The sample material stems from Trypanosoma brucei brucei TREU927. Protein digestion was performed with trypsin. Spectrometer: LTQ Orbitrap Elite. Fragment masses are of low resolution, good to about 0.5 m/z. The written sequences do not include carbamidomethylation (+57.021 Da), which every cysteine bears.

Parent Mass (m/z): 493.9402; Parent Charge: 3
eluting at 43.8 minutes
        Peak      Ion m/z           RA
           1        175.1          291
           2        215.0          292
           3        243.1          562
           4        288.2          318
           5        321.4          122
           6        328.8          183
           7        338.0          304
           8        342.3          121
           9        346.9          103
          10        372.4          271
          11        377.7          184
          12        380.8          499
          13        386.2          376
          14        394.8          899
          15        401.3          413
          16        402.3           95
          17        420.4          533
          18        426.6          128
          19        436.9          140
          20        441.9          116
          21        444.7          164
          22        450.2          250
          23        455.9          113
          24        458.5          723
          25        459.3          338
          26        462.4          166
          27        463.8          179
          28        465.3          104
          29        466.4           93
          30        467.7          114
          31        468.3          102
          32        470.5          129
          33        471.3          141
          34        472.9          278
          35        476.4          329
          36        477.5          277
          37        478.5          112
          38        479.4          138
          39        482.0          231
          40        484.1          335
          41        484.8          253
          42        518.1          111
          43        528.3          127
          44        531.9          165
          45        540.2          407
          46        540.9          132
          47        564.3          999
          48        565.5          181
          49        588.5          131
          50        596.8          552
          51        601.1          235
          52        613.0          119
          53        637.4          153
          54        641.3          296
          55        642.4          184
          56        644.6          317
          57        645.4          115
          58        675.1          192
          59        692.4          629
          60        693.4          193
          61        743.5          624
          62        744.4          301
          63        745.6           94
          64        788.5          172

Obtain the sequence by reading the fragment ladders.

Neutral mass 1478.799 Da (precursor m/z 493.9402, 3+).

y series, read from the C-terminus, starting from water plus a proton (19.018):
y1 175.1: +156.1 = R
y2 288.2: +113.1 = L/I
y3 401.3: +113.1 = L/I
y4 564.3: +163.0 = Y
y5 692.4: +128.1 = K/Q
From the final y ion to the full peptide (MH+): 787.4 = a gap that this step does not resolve

Reading the b ions from the N-terminus, with a proton (1.007) as the start:
b? 528.3: +527.3 = a gap that this step does not resolve
b? 641.3: +113.0 = L/I
b? 788.5: +147.2 = F

That gives [527.3 Da]LF(K/Q)YLLR; these steps do not settle the rest. L is written for L/I.

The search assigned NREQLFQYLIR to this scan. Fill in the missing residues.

Gap 527.3 -> NREQ (527.245)
Calculated mass 1478.799 Da; observed 1478.799 Da.

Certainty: very strong
Labelled peaks: y1 175.1; a2 243.1; y2 288.2; b5++ 321.4; y5++ 346.9; b6++ 394.8; y3 401.3; y3 isotope 402.3; y6++ 420.4; b7++ 458.5; b4 528.3; b8++ 540.2; y8++ 540.9; y4 564.3; y4 isotope 565.5; b9++ 596.8; b5 641.3; y5 692.4; y5 isotope 693.4; b6 788.5